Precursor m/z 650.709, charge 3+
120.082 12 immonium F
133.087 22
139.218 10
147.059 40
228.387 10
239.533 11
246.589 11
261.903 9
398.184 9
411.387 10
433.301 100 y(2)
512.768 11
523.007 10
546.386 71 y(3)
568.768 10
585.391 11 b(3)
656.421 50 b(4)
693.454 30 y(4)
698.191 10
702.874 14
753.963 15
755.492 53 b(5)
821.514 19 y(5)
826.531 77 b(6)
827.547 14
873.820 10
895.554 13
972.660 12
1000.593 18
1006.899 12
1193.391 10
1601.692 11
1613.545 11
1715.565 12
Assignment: (tmt)-ELLAVAC(pam)EQFLGK(tmt) - high, 99%
Modified residues: a TMT 6/10/11-plex tag on the N-terminus, propionamide on C7 and a TMT 6/10/11-plex tag on K13; Share of listed intensity explained: 57%; Protein: Flotillin-2 (Flot2, Q60634); Protein positions: 82-94; Taxon: Mus musculus; Measured neutral mass: 1949.105 Da; Residues the ladder does not order: E1-L3, C7-E8, G12-K13

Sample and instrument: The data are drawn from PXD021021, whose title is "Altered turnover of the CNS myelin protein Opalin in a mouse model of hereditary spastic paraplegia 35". The material is from Mus musculus. Sample conditions: material: brain myelin; mixed conditions: wild type and FA2H knockout at 6, 13 and 17 months. Digested with trypsin. Recorded on LTQ Orbitrap Velos. Processing: isotope clusters collapsed and converted to charge 1; other peaks left as measured.